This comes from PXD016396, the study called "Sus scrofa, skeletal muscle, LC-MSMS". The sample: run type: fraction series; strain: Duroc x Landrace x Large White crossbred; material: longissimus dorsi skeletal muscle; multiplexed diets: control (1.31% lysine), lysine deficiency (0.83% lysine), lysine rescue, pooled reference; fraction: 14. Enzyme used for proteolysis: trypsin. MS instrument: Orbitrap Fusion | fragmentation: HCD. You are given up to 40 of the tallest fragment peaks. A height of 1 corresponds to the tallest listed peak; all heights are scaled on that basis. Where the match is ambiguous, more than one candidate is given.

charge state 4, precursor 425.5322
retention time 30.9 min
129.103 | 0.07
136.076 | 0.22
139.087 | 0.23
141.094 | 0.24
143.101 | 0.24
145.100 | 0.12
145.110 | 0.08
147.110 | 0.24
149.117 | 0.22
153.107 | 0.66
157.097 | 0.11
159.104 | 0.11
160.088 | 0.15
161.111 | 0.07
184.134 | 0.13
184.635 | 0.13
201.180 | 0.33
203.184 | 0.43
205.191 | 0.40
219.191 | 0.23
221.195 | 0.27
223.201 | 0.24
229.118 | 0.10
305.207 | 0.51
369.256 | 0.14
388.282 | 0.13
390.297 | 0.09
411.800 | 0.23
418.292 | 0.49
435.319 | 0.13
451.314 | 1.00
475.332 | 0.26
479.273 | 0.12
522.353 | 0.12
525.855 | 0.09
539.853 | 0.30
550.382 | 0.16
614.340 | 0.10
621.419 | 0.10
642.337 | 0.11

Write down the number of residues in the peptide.
Length: 7 residues.

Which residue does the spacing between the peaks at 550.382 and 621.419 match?
The separation is 71.037, consistent with alanine (A) at residue mass 71.037.

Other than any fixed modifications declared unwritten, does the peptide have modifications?
Yes. Mods: an iTRAQ 8-plex tag on the N-terminus, an iTRAQ 8-plex tag on K2 and an iTRAQ 8-plex tag on K7.

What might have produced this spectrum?
[iTRAQ8plex]-LK[iTRAQ8plex]VEAVK[iTRAQ8plex], good

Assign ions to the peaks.
y1 (451.314), y2 (550.382), y3 (621.419), b1 (418.292), b3²⁺ (475.332), b4²⁺ (539.853), a1 (390.297), cleaved tag (305.207)

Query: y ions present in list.
y1, y2 and y3.

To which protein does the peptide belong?
Titin (A0A8D0P1X1), residues 2652 to 2658; the same sequence is also encoded elsewhere (other genes: 31).

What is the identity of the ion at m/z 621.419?
Peak m/z 621.419 -> y3: the last 3 residues (AVK), charge 1+.

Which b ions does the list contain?
b1, b3 and b4.